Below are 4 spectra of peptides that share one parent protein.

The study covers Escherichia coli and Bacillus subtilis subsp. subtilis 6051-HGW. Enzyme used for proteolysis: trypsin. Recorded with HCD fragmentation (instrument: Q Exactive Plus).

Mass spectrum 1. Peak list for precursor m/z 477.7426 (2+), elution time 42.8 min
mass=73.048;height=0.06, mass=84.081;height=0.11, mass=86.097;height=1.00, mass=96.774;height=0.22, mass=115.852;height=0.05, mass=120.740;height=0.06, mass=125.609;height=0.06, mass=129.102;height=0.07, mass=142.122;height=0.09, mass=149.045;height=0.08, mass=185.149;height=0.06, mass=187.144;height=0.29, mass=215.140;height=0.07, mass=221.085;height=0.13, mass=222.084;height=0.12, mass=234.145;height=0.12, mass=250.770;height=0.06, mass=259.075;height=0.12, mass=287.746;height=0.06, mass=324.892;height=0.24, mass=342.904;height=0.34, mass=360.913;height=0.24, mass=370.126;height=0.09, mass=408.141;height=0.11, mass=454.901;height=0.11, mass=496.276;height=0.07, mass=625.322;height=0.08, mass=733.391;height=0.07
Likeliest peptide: LTDEYVSK
P(correct): 99%
Matched peaks:
- y2 +SK, 234.145
- y4 +YV, 496.276
- y5 +E, 625.322
- b2 +LT, 215.140
- y1-H2O, 129.102
- a2, 187.144
- DEY internal, 408.141
- imm K-NH3, 84.081
- imm L/I, 86.097

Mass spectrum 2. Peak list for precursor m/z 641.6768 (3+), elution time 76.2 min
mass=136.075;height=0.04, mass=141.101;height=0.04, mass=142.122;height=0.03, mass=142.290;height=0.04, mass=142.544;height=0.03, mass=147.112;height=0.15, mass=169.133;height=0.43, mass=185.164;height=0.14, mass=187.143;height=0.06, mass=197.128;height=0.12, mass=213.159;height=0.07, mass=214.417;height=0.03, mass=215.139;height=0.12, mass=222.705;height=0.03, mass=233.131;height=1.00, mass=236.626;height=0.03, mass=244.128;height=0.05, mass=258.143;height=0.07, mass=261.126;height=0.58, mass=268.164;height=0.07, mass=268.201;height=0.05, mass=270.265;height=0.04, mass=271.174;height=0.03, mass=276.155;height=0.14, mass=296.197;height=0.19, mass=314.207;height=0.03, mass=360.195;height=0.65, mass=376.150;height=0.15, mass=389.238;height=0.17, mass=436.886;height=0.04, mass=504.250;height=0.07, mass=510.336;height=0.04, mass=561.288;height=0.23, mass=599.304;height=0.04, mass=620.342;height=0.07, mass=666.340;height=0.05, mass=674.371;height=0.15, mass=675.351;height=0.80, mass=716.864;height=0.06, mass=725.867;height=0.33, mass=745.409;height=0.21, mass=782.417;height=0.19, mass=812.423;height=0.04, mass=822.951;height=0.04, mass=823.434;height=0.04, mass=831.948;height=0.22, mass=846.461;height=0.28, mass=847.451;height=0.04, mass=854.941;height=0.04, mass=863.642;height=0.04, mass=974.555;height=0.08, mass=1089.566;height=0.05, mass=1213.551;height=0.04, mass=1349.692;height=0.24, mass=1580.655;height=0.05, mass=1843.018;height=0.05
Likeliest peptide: M(ox)LVITPYDKTAIGDIEK
P(correct): 99%
Matched peaks:
- y1 +K, 147.112
- y2 +E, 276.155
- y3 +I, 389.238
- y5 +GD, 561.288
- y6 +I, 674.371
- y7 +A, 745.409
- y8 +T, 846.461
- y9 +K, 974.555
- y10 +D, 1089.566
- y12 +PY, 1349.692
- y12++, 675.351
- y13++ +T, 725.867
- y14++ +I, 782.417
- y15++ +V, 831.948
- b2 +M(ox)L, 261.126
- b3 +V, 360.195
- y2-H2O, 258.143
- y12-H2O++, 666.340
- y13-H2O++, 716.864
- y15-H2O++, 822.951
- y15-NH3++, 823.434
- b2-CH4SO, 197.128
- b3-CH4SO, 296.197
- a2, 233.131
- prec-CH4SO+++, 620.342
- LV-CO internal, 185.164
- IT-CO internal, 187.143
- LV internal, 213.159
- IT internal, 215.139
- DK internal, 244.128
- VIT internal, 314.207
- PYD internal, 376.150
- imm Y, 136.075

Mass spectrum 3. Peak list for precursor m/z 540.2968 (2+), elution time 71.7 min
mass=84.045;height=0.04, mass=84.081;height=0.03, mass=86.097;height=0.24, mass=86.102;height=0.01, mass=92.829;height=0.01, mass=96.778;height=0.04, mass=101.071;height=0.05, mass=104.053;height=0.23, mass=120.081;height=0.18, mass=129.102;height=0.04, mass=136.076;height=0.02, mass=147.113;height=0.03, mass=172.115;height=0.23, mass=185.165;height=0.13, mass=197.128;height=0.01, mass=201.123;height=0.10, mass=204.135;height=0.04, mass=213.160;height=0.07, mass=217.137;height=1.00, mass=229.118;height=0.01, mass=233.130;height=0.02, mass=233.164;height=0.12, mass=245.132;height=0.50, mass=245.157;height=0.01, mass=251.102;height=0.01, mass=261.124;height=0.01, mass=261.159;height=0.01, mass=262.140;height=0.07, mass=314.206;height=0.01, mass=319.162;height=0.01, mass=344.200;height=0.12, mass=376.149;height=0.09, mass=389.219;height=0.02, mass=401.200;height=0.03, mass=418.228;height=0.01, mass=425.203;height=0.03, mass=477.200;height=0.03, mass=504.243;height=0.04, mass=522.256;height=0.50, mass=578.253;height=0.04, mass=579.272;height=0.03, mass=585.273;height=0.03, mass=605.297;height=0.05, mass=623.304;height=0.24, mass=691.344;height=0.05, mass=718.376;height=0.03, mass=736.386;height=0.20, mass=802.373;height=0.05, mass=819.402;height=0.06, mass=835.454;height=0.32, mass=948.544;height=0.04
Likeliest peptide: MLVITPYDK
P(correct): 90%
Matched peaks:
- y1 +K, 147.113
- y2 +D, 262.140
- y3 +Y, 425.203
- y4 +P, 522.256
- y5 +T, 623.304
- y6 +I, 736.386
- y7 +V, 835.454
- y7++, 418.228
- y8 +L, 948.544
- b2 +ML, 245.132
- b3 +V, 344.200
- y1-H2O, 129.102
- y4-H2O, 504.243
- y5-H2O, 605.297
- y6-H2O, 718.376
- a2, 217.137
- LV-CO internal, 185.165
- LV internal, 213.160
- PY-CO internal, 233.130
- PY internal, 261.124
- VIT internal, 314.206
- PYD internal, 376.149
- TPYD internal, 477.200
- imm K-NH3, 84.081
- imm L/I, 86.097
- imm M, 104.053
- imm Y, 136.076

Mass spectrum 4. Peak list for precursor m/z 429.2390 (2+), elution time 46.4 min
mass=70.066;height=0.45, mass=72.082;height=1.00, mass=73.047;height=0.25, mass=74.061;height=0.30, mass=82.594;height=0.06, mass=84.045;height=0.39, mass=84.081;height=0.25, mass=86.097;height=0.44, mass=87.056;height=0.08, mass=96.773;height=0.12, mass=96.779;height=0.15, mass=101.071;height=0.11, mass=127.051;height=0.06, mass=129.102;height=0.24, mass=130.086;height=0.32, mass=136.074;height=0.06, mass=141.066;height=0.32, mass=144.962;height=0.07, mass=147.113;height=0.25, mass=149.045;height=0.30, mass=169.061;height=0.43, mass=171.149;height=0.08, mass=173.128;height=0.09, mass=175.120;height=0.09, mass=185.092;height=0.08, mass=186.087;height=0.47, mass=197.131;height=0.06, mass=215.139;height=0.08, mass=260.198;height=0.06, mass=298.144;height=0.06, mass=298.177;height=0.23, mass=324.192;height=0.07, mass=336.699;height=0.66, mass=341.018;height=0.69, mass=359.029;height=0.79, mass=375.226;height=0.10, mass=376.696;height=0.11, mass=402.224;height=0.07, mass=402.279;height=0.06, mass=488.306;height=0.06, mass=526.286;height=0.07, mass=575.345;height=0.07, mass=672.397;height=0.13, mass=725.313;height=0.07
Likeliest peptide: ANPSLLDK
P(correct): 98%
Matched peaks:
- y1 +K, 147.113
- y3 +LD, 375.226
- y4 +L, 488.306
- y5 +S, 575.345
- y6 +P, 672.397
- y6++, 336.699
- b2 +AN, 186.087
- y1-H2O, 129.102
- y1-NH3, 130.086
- b2-NH3, 169.061
- PSL internal, 298.177
- PSLLD internal, 526.286
- imm P, 70.066
- imm K-NH3, 84.081
- imm L/I, 86.097
- imm N, 87.056

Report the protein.
Ribosome-recycling factor (frr, P81101, Bacillus subtilis).

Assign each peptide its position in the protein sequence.
ANPSLLDK (32-39), MLVITPYDK (64-72), MLVITPYDKTAIGDIEK (64-80), LTDEYVSK (163-170).

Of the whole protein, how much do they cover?
Coverage 18% (33/185 residues).